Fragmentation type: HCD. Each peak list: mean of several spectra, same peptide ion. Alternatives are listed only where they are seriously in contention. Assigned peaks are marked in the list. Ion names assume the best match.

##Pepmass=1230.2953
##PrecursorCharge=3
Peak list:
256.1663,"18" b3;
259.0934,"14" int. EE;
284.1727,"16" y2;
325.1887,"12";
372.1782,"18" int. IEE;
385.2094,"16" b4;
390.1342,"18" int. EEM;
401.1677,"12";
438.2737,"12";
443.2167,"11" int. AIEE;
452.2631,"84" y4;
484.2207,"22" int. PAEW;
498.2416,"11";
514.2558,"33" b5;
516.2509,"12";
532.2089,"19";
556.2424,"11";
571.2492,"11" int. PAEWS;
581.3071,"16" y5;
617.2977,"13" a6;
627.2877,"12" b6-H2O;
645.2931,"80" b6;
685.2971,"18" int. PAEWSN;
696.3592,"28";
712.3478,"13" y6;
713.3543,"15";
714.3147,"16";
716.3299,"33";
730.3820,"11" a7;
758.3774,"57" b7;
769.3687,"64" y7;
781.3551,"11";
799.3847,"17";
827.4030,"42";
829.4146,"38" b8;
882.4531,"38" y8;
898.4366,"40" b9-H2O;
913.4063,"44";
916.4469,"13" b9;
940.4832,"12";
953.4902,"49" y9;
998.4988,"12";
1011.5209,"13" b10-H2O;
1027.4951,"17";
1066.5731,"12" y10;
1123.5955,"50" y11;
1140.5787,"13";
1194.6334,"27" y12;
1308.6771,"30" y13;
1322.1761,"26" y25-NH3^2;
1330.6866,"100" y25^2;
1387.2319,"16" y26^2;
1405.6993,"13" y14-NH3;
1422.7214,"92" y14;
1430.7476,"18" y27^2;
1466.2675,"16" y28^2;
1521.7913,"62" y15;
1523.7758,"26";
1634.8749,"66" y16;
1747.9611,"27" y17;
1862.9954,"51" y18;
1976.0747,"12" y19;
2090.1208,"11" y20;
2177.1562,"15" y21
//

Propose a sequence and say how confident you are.
AAIEEMLASLPAEWSNIDILVNNAGLALGMEPAHK (0.99)